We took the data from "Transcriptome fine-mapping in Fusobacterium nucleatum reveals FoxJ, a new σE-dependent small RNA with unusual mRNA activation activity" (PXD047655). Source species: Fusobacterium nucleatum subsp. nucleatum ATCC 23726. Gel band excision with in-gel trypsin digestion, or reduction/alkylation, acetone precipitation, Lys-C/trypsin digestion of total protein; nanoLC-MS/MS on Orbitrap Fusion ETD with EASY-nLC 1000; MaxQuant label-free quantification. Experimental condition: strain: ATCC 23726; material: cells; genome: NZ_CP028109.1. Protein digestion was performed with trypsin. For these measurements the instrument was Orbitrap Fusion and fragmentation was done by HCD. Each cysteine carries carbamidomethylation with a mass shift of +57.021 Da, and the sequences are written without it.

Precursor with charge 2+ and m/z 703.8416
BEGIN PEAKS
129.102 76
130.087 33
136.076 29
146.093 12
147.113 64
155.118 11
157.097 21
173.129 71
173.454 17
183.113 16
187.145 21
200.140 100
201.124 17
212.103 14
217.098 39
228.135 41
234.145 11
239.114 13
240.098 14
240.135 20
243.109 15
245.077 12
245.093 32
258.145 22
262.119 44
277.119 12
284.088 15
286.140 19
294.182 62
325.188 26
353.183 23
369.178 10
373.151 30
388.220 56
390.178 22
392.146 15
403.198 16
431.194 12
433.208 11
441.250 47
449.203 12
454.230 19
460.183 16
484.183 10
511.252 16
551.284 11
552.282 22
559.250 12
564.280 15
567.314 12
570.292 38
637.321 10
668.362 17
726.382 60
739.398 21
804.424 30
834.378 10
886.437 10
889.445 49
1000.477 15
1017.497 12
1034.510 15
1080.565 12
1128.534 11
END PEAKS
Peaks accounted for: 147.113 [y1 +K] | 294.182 [y2 +F] | 441.250 [y3 +F] | 570.292 [y4 +E] | 726.382 [y6 +GV] | 889.445 [y7 +Y] | 1017.497 [y8 +Q] | 262.119 [b2 +FN] | 390.178 [b3 +Q] | 129.102 [y1-H2O] | 130.087 [y1-NH3] | 552.282 [y4-H2O] | 1000.477 [y8-NH3] | 1128.534 [y9-NH3] | 564.280 [y9-H2O(2+)] | 245.093 [b2-NH3] | 373.151 [b3-NH3] | 286.140 [internal GVE] | 433.208 [internal GVEF] | 449.203 [internal YGVE] | 136.076 [imm(Y)]
First choice: FNQQYGVEFFK - 99%
Modified residues: none
Calculated monoisotopic mass: 1405.6667 Da
Precursor mass error: +1.4 ppm
Share of listed intensity explained: 44%
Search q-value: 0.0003
Species: Fusobacterium nucleatum